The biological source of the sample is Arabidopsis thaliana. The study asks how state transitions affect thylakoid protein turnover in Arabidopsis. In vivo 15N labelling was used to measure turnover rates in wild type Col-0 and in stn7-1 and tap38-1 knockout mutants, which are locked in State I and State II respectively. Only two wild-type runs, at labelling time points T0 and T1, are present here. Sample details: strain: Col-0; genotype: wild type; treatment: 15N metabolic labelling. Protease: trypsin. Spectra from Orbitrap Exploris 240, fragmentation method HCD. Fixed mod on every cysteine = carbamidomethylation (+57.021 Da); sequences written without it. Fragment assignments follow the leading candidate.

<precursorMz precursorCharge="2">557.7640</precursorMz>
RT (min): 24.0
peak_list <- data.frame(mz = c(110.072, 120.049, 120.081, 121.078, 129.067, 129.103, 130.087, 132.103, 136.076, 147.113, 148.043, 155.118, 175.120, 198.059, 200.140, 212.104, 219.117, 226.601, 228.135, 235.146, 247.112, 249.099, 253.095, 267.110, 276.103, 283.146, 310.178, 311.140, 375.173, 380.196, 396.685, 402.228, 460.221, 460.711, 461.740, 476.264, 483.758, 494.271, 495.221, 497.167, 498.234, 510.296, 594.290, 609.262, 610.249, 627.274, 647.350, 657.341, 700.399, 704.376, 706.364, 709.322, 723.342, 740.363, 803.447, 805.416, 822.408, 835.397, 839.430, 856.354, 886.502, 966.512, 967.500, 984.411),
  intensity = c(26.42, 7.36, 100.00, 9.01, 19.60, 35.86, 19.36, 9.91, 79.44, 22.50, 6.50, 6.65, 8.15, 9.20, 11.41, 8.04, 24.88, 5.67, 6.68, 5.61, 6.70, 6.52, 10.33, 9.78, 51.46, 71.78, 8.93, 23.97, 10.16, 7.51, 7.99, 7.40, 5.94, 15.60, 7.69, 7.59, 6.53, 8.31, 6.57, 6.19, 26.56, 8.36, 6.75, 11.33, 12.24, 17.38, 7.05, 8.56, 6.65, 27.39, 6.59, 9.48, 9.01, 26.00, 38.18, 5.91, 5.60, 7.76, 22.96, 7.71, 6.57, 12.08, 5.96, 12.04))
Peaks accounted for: 132.10 y1, 498.23 y4, 627.27 y5, 740.36 y6, 839.43 y7, 129.07 b2, 276.10 b3, 375.17 b4, 228.14 y2-H2O, 609.26 y5-H2O, 610.25 y5-NH3, 723.34 y6-NH3, 822.41 y7-NH3, 212.10 b3-CH4SO, 380.20 internal IEH, 495.22 internal IEHD, 110.07 immonium H
Candidates:
  GAM[+15.9949]VIEHDNL (near certain, 99%)
Modified residues: oxidation on M3; Precursor mass error: +0.9 ppm; Matched intensity: 27%; Bonds covered: 6 of 9; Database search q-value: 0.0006; Order not fixed by the main ion series: G1-A2, H7-N9